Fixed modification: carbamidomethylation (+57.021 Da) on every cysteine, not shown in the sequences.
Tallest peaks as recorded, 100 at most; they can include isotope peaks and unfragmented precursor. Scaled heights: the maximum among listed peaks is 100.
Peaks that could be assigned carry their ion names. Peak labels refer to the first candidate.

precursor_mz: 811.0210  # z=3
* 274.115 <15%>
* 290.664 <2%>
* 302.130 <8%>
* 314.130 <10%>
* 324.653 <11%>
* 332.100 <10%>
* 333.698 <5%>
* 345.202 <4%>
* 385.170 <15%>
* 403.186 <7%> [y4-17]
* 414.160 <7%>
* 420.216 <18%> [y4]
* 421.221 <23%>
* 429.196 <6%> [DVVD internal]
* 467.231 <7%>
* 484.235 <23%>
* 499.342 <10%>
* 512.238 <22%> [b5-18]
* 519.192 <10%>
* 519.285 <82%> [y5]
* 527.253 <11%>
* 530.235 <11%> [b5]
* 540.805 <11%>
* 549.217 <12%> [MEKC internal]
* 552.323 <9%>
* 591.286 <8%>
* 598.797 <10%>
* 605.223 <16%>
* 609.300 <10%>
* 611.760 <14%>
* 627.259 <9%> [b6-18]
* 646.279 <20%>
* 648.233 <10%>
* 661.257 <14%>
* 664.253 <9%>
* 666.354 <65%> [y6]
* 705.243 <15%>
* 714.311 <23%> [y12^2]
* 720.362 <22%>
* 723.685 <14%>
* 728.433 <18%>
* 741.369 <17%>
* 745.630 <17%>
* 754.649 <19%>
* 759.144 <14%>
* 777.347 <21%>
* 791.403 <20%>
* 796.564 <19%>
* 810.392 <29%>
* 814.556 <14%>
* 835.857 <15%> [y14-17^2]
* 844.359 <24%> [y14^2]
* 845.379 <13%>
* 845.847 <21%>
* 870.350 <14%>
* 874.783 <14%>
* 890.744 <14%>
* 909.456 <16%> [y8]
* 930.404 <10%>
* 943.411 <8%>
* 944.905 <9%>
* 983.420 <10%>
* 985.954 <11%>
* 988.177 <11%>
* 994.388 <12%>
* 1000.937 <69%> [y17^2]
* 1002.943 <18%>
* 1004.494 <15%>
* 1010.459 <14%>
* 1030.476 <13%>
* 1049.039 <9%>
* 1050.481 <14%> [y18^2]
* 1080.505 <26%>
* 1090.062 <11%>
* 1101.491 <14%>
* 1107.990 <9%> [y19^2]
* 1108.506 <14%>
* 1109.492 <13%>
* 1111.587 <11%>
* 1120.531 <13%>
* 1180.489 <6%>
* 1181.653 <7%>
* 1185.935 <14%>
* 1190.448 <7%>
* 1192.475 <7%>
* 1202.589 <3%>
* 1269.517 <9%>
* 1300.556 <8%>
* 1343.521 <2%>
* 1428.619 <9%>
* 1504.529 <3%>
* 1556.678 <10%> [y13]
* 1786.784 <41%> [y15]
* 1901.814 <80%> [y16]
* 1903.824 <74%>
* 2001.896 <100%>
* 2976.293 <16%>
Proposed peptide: ESDVVDVMEKCDDGWFVGTSR
Certainty: confident
Theoretical neutral mass: 2430.0468 Da; Protein: Sorbin and SH3 domain-containing protein 2 (Sorbs2, Q3UTJ2); Protein positions: 1144-1164; Species: Mus musculus; Precursor neutral mass: 2430.041 Da; Order not shown by the fragments: E1-S2, K10-D13, G14-W15, G18-R21

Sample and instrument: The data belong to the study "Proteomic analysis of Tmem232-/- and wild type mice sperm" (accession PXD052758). Species sampled: Mus musculus. Recorded for this sample: material: sperm from caudal epididymis; time: 8 weeks old; multiplexed genotypes: Tmem232 knockout and wild type. Digested with trypsin. Acquisition instrument: timsTOF Pro. Note that fragments of known charge are reported as if singly charged.